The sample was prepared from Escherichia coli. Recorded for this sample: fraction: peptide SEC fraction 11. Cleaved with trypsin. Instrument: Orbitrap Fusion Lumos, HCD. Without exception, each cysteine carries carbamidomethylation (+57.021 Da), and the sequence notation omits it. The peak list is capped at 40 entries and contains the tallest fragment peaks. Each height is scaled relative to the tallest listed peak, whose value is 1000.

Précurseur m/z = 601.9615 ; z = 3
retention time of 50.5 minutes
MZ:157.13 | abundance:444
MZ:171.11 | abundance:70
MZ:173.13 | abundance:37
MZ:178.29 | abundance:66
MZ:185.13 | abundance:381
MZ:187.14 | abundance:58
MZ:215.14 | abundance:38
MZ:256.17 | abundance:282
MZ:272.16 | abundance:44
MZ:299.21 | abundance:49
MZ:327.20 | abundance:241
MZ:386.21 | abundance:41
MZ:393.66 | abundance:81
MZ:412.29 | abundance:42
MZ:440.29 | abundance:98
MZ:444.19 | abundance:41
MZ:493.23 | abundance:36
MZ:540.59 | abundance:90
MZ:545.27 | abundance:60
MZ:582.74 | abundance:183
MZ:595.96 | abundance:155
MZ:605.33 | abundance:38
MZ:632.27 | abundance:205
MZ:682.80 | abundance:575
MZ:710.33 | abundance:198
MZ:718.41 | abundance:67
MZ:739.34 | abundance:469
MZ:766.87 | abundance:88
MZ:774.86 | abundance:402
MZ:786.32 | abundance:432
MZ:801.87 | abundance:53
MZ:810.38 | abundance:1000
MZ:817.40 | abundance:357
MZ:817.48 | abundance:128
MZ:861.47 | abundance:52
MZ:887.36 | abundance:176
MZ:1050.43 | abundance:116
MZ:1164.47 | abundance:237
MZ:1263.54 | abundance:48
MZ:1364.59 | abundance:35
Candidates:
#1 ALAAITVNYTPCGHCR (secure, 99%)
PTMs: only the fixed ones; Calculated mass: 1802.8556 Da; Precursor error: +3.9 ppm; Matched intensity: 80%; Bond coverage: 9 of 15; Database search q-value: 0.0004; Protein match: Cytidine deaminase (cdd, Q8X648); Order not fixed by the main ion series: A1-L2, P11-R16
Assignments:
- a2, 157.13
- b2, 185.13
- int. IT-CO, 187.14
- int. IT, 215.14
- b3, 256.17
- a4, 299.21
- b4, 327.20
- y6²⁺, 393.66
- a5, 412.29
- b5, 440.29
- y7²⁺, 444.19
- y14³⁺, 540.59
- y9²⁺, 582.74
- y10²⁺, 632.27
- y11²⁺, 682.80
- y12²⁺, 739.34
- y13²⁺, 774.86
- y6, 786.32
- y14-NH3²⁺, 801.87
- y14²⁺, 810.38
- y7, 887.36
- y8, 1050.43
- y9, 1164.47
- y10, 1263.54
- y11, 1364.59